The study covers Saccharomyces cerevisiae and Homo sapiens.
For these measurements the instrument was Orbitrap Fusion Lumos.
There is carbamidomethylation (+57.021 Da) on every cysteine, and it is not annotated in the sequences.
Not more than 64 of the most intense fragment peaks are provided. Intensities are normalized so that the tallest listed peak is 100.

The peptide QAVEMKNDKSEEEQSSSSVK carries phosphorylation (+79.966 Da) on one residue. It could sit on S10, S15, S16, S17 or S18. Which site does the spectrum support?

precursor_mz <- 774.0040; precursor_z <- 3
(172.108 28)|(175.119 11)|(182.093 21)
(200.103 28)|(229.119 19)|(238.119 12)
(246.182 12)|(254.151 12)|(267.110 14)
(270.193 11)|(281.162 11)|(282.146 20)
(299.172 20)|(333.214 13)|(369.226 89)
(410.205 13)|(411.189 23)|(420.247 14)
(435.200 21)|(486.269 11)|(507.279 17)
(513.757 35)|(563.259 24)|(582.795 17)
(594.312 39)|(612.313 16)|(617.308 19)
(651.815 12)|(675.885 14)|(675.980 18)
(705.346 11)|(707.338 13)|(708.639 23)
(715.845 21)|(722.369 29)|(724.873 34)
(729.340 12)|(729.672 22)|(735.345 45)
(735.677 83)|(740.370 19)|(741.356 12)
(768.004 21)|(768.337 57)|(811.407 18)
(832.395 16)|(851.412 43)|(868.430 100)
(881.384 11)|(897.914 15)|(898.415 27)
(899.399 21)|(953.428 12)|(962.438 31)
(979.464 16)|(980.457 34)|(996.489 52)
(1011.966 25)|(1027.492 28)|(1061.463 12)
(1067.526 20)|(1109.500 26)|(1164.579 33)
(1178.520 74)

On the basis of y6 at 594.312, y8 at 851.412 and y9 at 980.457, the site that fits is S10, not S15. y6 at 594.312, y8 at 851.412 and y9 at 980.457 will fit S10 but will not fit S16. Ion(s) y6 at 594.312, y8 at 851.412 and y9 at 980.457: match for S10, no match for S17. Site = S10; peptide = QAVEMKNDKS[Phospho]EEEQSSSSVK.

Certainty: confident, 99%
Assigned peaks: 172.11 -> a2; 182.09 -> b2-H2O; 200.10 -> b2; 229.12 -> internal VE; 246.18 -> y2; 281.16 -> b3-H2O; 282.15 -> b3-NH3; 299.17 -> b3; 333.21 -> y3; 410.21 -> b4-H2O; 411.19 -> b4-NH3; 420.25 -> y4; 486.27 -> internal KNDK; 507.28 -> y5; 513.76 -> b9-H2O++; 594.31 -> y6; 705.35 -> y7-NH3; 722.37 -> y7; 741.36 -> precursor-H3PO4+++; 768.00 -> precursor-H2O+++; 768.34 -> precursor-NH3+++; 832.40 -> y15-H3PO4++; 851.41 -> y8; 881.38 -> y15++; 897.91 -> y16-H3PO4++; 898.42 -> b8-H2O; 899.40 -> b8-NH3; 962.44 -> y9-H2O; 980.46 -> y9; 1011.97 -> y18-H3PO4++; 1027.49 -> b9-NH3; 1109.50 -> y10; 1178.52 -> y11-H3PO4